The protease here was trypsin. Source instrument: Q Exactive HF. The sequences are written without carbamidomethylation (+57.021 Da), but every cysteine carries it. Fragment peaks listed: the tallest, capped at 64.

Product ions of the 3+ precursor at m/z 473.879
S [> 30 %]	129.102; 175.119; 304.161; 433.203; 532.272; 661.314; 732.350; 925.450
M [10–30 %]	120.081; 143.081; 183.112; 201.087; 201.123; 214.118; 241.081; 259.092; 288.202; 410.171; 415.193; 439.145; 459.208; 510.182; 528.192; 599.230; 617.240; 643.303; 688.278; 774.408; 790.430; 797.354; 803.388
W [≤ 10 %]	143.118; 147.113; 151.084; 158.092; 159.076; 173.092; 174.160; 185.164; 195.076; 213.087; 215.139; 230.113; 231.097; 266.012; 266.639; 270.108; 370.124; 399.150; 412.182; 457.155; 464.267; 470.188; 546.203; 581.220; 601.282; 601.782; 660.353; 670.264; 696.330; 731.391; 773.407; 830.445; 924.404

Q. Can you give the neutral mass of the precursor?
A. 1418.615 Da, i.e. (m/z − 1.00728) × 3.

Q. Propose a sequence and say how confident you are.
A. EEESAAAAEVEER
Conf.: 0.99

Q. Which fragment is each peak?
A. 143.081 -> internal AA, 158.092 -> y1-NH3, 159.076 -> internal SA, 173.092 -> internal AE-CO, 175.119 -> y1, 201.087 -> internal AE, 214.118 -> internal AAA, 230.113 -> internal SAA, 231.097 -> a2, 241.081 -> b2-H2O, 259.092 -> b2, 266.639 -> y4^2, 304.161 -> y2, 370.124 -> b3-H2O, 415.193 -> y3-H2O, 433.203 -> y3, 457.155 -> b4-H2O, 528.192 -> b5-H2O, 532.272 -> y4, 546.203 -> b5, 599.230 -> b6-H2O, 617.240 -> b6, 643.303 -> y5-H2O, 661.314 -> y5, 670.264 -> b7-H2O, 688.278 -> b7, 732.350 -> y6, 803.388 -> y7

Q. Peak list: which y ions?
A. y1, y2, y3, y4, y5, y6 and y7.